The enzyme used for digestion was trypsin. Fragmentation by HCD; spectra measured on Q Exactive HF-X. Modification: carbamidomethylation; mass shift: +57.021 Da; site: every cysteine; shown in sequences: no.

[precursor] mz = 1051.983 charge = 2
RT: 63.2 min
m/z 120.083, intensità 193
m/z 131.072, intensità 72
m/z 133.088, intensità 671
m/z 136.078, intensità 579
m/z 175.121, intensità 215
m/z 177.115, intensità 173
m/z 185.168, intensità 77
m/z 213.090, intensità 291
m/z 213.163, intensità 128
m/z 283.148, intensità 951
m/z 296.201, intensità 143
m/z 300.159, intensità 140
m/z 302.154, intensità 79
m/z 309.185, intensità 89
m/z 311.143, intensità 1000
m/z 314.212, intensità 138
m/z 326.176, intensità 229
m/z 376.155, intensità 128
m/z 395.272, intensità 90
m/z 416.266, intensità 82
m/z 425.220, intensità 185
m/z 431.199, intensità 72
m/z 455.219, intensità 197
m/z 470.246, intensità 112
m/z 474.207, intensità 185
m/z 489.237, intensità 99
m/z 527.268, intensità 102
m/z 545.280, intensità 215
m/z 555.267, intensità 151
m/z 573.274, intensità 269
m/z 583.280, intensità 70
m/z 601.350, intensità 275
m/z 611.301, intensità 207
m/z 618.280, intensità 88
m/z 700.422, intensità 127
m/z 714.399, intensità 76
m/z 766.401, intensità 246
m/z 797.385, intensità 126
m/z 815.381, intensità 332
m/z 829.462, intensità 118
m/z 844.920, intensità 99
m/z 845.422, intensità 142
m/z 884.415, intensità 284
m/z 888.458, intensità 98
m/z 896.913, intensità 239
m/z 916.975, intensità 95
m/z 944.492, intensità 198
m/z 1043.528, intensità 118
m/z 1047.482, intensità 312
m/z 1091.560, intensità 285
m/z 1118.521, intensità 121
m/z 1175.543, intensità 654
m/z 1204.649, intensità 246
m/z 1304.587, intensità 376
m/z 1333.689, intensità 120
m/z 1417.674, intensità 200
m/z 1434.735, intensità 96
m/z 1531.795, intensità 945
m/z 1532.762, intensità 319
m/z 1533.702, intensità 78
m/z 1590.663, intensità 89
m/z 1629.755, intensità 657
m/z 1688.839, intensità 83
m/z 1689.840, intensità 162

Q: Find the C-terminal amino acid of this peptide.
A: R = arginine.

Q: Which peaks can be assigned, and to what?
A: 311.143 [b2], 283.148 [a2], 1629.755 [y13], 1175.543 [y9], 136.078 [imm. Y], 1304.587 [y10], 815.381 [y13^2], 1047.482 [y7], 213.090 [internal PD], 884.415 [y6], 896.913 [y14^2], 326.176 [internal PDL], 175.121 [y1], 611.301 [y4], 1417.674 [y11], 455.219 [internal PDLE], 120.083 [imm. F], 425.220 [y3], 474.207 [b3], 300.159 [internal LEG], 376.155 [internal YPD], 797.385 [y5], 1118.521 [y8], 583.280 [internal PDLEGA]

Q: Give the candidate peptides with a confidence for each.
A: YFYPDLEGAYSWWSYR
Match probability: 0.99
Likely also present: VGDGPFPTELFDEVGQQIR/2 at m/z 1052.53, with 416.266 [y3], 573.274 [b6], 601.350 [y5], 700.422 [y6], 829.462 [y7], 944.492 [y8], 1091.560 [y9], 1204.649 [y10], 1333.689 [y11], 1434.735 [y12], 1531.795 [y13]